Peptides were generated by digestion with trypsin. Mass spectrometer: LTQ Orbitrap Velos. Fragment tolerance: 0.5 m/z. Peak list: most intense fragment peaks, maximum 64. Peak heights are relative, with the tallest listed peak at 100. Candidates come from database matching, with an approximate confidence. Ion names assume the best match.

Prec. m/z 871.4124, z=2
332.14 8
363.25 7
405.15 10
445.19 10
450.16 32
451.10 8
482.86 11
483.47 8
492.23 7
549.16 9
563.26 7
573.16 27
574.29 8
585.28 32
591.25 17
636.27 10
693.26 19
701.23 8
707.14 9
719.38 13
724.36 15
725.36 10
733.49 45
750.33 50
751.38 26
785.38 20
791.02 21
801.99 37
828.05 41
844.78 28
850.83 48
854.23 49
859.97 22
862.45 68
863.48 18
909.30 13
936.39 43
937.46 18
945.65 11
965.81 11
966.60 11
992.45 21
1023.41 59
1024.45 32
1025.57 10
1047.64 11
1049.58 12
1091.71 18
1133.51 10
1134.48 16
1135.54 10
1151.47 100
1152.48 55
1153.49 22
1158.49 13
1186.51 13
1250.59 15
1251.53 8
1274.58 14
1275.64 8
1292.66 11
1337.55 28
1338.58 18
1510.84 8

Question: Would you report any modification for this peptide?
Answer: No, none to report.

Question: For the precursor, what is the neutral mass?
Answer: Result 1740.810 Da; calc: (m/z − 1.00728) × 2.

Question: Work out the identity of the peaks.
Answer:
- 1151.47: y12
- 862.45: prec-H2O++
- 1023.41: y11
- 1152.48: y12 13C
- 750.33: y8
- 733.49: y15++
- 936.39: y10
- 450.16: y4
- 1024.45: y11 13C
- 1337.55: y14
- 751.38: y8 13C
- 992.45: b9
- 693.26: y7
- 1338.58: y14 13C
- 937.46: y10 13C
- 591.25: b5
- 1134.48: y12-NH3
- 1250.59: y13
- 1274.58: b13-H2O
- 719.38: b6
- 1049.58: b10
- 1292.66: b13
- 1135.54: y12-NH3 13C
- 405.15: b3
- 636.27: y6
- 1133.51: y12-H2O
- 549.16: y5
- 451.10: y4 13C
- 1275.64: b13-H2O 13C
- 1251.53: y13 13C
- 701.23: b6-H2O
- 1510.84: b15
- 363.25: y3
- 563.26: a5
- 492.23: b4

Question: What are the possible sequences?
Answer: YLQSVQSGEGGSVSMGR [confident, 99%]

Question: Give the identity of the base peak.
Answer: At m/z 1151.47: y12, corresponding to the last 12 residues (QSGEGGSVSMGR), charge 1+.